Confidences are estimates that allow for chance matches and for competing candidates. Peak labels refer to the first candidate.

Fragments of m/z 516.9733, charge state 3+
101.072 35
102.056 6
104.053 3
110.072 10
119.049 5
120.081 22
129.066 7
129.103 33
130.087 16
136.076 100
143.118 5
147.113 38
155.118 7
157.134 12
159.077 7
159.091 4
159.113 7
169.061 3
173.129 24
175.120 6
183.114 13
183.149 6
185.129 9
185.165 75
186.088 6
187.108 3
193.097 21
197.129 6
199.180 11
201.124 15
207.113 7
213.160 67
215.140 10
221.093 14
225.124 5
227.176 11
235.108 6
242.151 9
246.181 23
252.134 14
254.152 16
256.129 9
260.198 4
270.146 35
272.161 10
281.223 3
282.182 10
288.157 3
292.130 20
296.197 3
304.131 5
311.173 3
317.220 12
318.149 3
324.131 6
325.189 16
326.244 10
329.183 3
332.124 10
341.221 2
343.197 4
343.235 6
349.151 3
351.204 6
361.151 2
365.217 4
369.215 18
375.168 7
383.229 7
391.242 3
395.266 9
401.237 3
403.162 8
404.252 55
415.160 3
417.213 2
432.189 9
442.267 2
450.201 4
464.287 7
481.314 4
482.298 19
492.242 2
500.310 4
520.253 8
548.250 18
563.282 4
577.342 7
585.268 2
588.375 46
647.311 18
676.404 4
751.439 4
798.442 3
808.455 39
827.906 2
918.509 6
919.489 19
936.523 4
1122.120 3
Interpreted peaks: 147.113 y1, 246.181 y2, 317.220 y3, 159.113 y3^2, 404.252 y4, 588.375 y6, 751.439 y7, 808.455 y8, 936.523 y9, 213.160 b2, 326.244 b3, 500.310 b5, 129.103 y1-18, 130.087 y1-17, 918.509 y9-18, 919.489 y9-17, 395.266 b4-18, 482.298 b5-18, 185.165 a2, 157.134 int AI-28, 159.077 int SA, 173.129 int LS-28, 183.114 int LS-18, 185.129 int AI, 186.088 int QG, 193.097 int GY-28, 199.180 int LL-28, 201.124 int LS, 207.113 int YA-28, 221.093 int GY, 227.176 int LL, 235.108 int YA, 242.151 int IQ, 254.152 int AIS-18, 270.146 int LSS-18, 272.161 int AIS, 288.157 int LSS, 292.130 int GYA, 311.173 int SIQ-18, 329.183 int SIQ, 343.197 int AISA, 349.151 int QGY, 101.072 imm(Q), 136.076 imm(Y)
Interpretation: VLLSSIQGYAISAVK
Probability: 0.99
Elemental formula: C71H121N17O21 | Precursor error: +3.7 ppm | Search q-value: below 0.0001 | Precursor neutral mass: 1547.898 Da | Order taken from the database: V1-L2, A10-I11

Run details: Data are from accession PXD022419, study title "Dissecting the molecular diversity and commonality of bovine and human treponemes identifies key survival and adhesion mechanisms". Conditions of this sample: material: cell pellet. Proteolysis was carried out with trypsin. Note that the instrument was Q Exactive.